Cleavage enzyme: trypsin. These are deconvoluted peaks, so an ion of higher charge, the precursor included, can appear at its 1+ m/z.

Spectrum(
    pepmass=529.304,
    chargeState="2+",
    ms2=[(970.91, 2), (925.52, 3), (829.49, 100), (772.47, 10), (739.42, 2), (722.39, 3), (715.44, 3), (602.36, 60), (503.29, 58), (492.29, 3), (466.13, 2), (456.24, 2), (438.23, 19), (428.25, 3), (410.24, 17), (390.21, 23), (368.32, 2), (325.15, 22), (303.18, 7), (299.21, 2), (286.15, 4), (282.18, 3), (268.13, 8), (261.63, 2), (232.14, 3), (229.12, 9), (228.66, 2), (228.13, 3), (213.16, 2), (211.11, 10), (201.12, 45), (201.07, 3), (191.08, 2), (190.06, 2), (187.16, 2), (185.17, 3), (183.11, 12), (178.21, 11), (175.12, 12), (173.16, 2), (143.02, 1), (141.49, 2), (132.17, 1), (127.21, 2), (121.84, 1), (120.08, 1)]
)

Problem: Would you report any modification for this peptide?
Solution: No.

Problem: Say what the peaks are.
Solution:
m/z 175.12: y1
m/z 232.14: y2
m/z 303.18: y3
m/z 390.21: y4
m/z 503.29: y5
m/z 602.36: y6
m/z 715.44: y7
m/z 772.47: y8
m/z 829.49: y9
m/z 229.12: b2
m/z 456.24: b5
m/z 286.15: y3-NH3
m/z 211.11: b2-H2O
m/z 268.13: b3-H2O
m/z 325.15: b4-H2O
m/z 438.23: b5-H2O
m/z 201.12: a2
m/z 428.25: a5
m/z 185.17: LV-CO internal
m/z 213.16: LV internal
m/z 228.13: GGL internal

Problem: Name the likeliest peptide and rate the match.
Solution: EVGGLVLSAGR
Assignment confidence: 99%
Other possibilities: none close

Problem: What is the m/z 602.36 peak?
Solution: Peak m/z 602.36 -> y6: the last 6 residues (VLSAGR), charge 1+.

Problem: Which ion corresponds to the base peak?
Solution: m/z 829.49: y9, the last 9 residues (GGLVLSAGR), charge 1+.

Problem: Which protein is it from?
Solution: Zinc finger protein 665 isoform X1 (LOC118268871, A0A9R0F4R0, Spodoptera frugiperda), residues 833 to 843 (shared; other genes: 2).

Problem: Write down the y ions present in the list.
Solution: y1, y2, y3, y4, y5, y6, y7, y8 and y9.